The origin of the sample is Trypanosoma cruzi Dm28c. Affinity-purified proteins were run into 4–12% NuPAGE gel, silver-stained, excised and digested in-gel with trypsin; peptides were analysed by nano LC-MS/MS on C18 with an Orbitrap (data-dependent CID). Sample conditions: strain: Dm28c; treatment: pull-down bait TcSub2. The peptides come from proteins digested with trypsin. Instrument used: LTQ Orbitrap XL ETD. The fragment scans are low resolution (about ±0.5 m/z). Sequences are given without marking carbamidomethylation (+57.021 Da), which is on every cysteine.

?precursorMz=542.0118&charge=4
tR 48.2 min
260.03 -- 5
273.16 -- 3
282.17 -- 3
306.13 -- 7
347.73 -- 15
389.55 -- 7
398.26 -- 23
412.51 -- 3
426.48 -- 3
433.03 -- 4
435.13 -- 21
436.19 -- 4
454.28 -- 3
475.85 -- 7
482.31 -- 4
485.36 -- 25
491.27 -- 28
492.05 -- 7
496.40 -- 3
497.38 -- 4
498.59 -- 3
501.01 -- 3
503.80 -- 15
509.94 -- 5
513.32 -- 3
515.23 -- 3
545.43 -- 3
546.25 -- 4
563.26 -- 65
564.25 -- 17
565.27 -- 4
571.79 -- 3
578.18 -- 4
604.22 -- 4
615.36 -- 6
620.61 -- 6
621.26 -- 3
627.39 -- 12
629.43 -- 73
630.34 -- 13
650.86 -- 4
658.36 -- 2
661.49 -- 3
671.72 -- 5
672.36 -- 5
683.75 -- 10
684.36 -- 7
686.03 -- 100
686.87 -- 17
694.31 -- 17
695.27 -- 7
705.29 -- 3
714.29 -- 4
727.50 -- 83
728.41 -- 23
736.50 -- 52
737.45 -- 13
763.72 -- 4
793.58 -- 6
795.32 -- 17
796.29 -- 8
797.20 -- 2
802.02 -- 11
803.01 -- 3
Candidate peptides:
1. VDRPVFHAGDYITMQEMR [0.99]
PTMs: none | Matched intensity: 63% | Protein: Trans-sialidase (TCDM_03085, V5DL56) | Protein's organism: Trypanosoma cruzi | Neutral mass: 2164.018 Da | Stretches of unproven order: V1-F6, H7-Y11, M17-R18
Peak identities:
306.13	y(2)
435.13	y(3)
563.26	y(4)
694.31	y(5)
347.73	y(5) 2+
795.32	y(6)
398.26	y(6) 2+
714.29	b(6)
629.43	b(11) 2+
686.03	b(12) 2+
736.50	b(13) 2+
802.02	b(14) 2+
727.50	b(13)-H2O 2+
436.19	y(3) 13C
564.25	y(4) 13C
695.27	y(5) 13C
796.29	y(6) 13C